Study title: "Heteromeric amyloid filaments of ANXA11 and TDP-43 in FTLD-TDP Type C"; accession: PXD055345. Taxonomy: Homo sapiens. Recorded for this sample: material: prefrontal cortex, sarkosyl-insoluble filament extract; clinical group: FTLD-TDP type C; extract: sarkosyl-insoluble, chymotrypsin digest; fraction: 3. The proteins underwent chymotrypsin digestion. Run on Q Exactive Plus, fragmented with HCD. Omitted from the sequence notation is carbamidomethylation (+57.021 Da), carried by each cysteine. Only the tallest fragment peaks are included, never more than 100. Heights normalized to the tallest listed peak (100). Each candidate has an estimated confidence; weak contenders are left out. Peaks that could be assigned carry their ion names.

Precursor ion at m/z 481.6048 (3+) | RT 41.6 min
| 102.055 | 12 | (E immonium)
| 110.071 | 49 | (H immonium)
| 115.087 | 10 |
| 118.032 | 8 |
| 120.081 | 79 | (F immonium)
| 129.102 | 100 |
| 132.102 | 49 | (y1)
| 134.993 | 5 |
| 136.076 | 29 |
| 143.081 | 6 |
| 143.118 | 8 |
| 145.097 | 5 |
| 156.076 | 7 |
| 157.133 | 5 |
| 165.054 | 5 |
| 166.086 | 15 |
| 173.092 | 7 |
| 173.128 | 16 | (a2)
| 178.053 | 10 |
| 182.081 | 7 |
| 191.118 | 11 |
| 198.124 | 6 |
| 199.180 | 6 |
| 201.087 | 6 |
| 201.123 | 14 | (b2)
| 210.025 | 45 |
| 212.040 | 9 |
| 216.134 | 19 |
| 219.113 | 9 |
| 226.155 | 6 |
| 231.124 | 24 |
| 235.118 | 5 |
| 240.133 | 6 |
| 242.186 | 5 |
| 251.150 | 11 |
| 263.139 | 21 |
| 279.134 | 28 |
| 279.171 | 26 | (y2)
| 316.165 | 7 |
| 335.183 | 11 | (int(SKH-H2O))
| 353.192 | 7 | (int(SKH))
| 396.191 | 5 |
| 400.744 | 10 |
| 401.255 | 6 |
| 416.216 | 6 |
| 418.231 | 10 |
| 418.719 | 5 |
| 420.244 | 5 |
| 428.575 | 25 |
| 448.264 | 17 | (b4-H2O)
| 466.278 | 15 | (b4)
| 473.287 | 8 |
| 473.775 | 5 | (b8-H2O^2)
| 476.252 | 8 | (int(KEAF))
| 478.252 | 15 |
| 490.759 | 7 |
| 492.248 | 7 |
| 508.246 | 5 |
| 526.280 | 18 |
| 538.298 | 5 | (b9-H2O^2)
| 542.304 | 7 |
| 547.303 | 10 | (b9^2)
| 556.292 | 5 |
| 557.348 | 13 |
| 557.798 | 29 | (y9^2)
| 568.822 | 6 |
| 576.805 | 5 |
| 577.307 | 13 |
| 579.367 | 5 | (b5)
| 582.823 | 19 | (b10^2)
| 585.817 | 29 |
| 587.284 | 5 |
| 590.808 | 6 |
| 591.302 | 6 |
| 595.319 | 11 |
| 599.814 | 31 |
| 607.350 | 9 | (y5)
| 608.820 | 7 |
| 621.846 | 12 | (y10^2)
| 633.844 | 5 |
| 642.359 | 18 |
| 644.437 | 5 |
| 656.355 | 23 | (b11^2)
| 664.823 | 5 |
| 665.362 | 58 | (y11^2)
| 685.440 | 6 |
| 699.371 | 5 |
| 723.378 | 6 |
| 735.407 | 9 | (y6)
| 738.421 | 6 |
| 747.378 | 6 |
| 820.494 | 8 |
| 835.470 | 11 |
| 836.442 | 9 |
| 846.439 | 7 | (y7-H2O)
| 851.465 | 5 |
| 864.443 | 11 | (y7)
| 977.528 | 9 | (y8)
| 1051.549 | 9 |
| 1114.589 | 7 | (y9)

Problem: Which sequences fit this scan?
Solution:
1. ISKHLEQKEAFL: 0.99

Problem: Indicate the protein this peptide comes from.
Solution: Kalirin (KALRN, O60229), residues 1052 to 1063; number of other genes with the same peptide: 1.

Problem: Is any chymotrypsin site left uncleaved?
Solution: 2 (after L5 and F11).

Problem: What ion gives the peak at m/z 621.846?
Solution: The signal at m/z 621.846 is annotated y10^2: the last 10 residues (KHLEQKEAFL), charge 2+.